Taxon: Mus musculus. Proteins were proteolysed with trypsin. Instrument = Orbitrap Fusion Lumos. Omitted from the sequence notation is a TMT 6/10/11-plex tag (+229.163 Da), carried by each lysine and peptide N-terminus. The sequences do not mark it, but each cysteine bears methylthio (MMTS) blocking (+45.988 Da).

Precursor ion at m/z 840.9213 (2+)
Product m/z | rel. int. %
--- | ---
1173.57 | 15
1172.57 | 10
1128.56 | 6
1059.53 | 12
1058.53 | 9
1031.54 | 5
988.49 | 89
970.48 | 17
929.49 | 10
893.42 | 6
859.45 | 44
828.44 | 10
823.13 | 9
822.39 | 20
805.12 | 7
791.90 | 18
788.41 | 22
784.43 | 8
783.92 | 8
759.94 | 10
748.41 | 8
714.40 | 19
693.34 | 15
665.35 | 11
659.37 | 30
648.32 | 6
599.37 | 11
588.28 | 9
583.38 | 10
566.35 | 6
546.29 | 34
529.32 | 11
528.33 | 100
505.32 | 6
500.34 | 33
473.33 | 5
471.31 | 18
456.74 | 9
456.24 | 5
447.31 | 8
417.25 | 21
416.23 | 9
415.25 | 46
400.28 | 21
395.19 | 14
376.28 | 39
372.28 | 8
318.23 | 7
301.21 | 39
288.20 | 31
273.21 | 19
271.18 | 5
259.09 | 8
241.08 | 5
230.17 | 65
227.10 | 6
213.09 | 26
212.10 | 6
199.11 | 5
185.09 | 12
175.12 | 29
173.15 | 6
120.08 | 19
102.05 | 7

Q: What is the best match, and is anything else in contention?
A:
- ANPEFAEAFYHR [firm]

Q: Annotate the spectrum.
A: 102.05 immonium E, 120.08 immonium F, 175.12 y1, 230.17 cleaved tag, 273.21 a1, 301.21 b1, 415.25 b2, 693.34 y5, 788.41 b5, 822.39 y6, 859.45 b6, 893.42 y7, 970.48 b7-H2O, 988.49 b7, 1031.54 a8, 1059.53 b8